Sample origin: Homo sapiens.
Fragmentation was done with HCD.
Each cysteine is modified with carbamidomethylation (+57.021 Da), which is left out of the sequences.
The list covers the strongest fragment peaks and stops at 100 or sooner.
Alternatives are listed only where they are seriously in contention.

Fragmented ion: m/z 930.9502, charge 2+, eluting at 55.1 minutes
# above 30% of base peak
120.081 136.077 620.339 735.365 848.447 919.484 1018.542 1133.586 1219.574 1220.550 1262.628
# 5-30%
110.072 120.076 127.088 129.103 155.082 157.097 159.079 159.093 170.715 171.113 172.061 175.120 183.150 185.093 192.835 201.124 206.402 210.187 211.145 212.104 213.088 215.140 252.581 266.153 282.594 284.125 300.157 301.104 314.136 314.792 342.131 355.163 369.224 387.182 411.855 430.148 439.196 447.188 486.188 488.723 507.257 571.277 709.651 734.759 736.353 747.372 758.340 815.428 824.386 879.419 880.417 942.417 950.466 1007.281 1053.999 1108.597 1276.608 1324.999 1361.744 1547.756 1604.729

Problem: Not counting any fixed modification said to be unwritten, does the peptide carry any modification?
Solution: Yes, the peptide bears deamidation on N4.

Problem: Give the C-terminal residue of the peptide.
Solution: Arginine (R)

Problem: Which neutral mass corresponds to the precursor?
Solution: Take the m/z, subtract 1.00728, multiply what remains by 2, and you get 1859.886 Da.

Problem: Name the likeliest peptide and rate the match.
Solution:
1) SPEN[+0.9840]GLEDVAIDLSSSAR	very strong

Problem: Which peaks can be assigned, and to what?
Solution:
735.365 y7
919.484 y9
1262.628 y12
1133.586 y11
848.447 y8
1018.542 y10
620.339 y6
942.417 b9
507.257 y5
342.131 int(PEN[+0.9840])
1547.756 y15
185.093 b2
175.120 y1
486.188 b5
157.097 a2
314.136 b3
300.157 int(GLE)